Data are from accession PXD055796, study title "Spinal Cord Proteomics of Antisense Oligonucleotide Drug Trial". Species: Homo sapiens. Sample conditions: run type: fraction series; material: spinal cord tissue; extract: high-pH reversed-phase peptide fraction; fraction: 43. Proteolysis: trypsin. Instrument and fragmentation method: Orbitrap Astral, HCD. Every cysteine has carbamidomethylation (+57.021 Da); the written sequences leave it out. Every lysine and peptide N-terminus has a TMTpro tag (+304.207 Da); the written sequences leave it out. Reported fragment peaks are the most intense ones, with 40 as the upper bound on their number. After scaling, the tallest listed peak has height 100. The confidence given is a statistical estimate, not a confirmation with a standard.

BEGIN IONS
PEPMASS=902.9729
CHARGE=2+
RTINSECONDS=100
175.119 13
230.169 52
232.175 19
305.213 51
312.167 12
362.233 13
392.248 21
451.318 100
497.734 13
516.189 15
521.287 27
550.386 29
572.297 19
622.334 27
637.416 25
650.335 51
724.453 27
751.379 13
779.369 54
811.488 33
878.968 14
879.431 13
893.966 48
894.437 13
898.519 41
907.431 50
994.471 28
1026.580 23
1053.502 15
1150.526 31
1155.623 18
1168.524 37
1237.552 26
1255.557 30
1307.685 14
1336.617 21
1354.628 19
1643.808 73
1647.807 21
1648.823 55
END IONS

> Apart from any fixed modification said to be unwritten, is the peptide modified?
None.

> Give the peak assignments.
451.32 [y1]; 779.37 [b4]; 650.34 [b3]; 305.21 [whole tag]; 907.43 [b5]; 893.97 [prec-H2O++]; 898.52 [y6]; 1168.52 [b8]; 811.49 [y5]; 1150.53 [b8-H2O]; 1255.56 [b9]; 550.39 [y2]; 994.47 [b6]; 724.45 [y4]; 521.29 [b2]; 622.33 [a3]; 1237.55 [b9-H2O]; 637.42 [y3]; 1026.58 [y7]; 392.25 [b1]; 1336.62 [b10-H2O]; 1354.63 [b10]; 1155.62 [y8]; 516.19 [internal EEEQ]; 751.38 [a4]

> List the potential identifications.
SEEEQSSSSVK 0.99

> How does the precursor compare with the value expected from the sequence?
The theoretical value, m/z 902.9746, yields a relative error of -1.9 ppm.

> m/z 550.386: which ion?
m/z 550.386 = y2; the last 2 residues (VK), charge 1+.

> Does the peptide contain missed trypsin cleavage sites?
None were missed.